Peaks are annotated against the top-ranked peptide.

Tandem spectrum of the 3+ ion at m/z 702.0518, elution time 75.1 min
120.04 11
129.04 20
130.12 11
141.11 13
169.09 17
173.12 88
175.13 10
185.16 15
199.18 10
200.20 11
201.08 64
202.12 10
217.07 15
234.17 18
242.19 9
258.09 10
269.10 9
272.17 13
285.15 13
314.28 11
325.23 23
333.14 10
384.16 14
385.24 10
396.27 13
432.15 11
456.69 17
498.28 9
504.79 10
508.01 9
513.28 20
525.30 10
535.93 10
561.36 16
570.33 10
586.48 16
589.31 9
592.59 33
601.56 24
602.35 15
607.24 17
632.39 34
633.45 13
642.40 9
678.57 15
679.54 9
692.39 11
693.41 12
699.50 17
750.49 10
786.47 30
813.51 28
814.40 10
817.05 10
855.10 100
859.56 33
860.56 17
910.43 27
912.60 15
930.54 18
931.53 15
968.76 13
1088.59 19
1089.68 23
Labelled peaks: 175.13 [y1 +R], 272.17 [y2 +P], 513.28 [y4 +KL], 642.40 [y5 +E], 813.51 [y7 +GN], 912.60 [y8 +V], 855.10 [y16++], 968.76 [y18++ +VQ], 678.57 [y19+++ +P], 169.09 [b2 +AP], 396.27 [b4 +VQ], 504.79 [b10++], 692.39 [b7-NH3], 141.11 [a2], 814.40 [y7 M+1]
Likeliest peptide: APVQPSEELGAIVGNEKLPR (very strong)
Formula: C92H154N26O30 | Error: +0.5 ppm | Intensity explained: 25% | Bonds covered: 10 of 19 | From protein: DM2 domain-containing protein (HKX05_07450, A0A147JBK9) | Position in protein: 12-31 | Precursor neutral mass: 2103.134 Da | Specificity: one end was not made by the enzyme | Order taken from the database: V3-Q4, P5-G10, A11-I12, G14-N15, K17-L18

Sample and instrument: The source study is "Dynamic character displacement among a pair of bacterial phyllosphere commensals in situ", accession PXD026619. The study covers Rhizobium sp. Leaf68 and Sphingomonas sp. Leaf257. Protein digestion was performed with trypsin. Peptides were fragmented with HCD and the spectra were recorded on Orbitrap Fusion. Fragment masses are of low resolution, good to about 0.5 m/z.